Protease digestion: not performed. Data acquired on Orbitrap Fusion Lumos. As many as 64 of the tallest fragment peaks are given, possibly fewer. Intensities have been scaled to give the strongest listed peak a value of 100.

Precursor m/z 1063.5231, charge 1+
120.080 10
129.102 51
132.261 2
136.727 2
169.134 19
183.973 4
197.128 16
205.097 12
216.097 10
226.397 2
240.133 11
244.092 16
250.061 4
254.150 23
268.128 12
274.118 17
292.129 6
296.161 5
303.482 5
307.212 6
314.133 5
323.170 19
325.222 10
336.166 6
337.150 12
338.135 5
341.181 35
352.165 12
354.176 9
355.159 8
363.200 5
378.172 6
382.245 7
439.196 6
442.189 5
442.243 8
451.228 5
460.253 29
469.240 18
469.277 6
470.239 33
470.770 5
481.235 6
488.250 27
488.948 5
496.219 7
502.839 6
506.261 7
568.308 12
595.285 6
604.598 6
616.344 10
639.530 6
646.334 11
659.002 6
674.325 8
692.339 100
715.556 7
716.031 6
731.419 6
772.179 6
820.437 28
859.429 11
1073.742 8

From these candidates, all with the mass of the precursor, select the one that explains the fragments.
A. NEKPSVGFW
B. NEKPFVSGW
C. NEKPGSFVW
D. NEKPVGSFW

Final answer: D, NEKPVGSFW. Ion matches (b and y): 8 for A, 7 for B, 8 for C and 11 for D.

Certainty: confident, 99%
Ion assignments: 120.080 immonium F, 205.097 y1+, 216.097 a2+, 244.092 b2+, 254.150 int(PVG), 274.118 int(GSF-H2O), 292.129 int(GSF), 325.222 int(KPV), 341.181 int(PVGS), 352.165 y2+, 382.245 int(KPVG), 439.196 y3+, 451.228 b4-H2O+, 469.240 b4+, 488.250 int(PVGSF), 496.219 y4+, 568.308 b5+, 595.285 y5+, 674.325 y6-H2O+, 692.339 y6+, 820.437 y7+, 859.429 b8+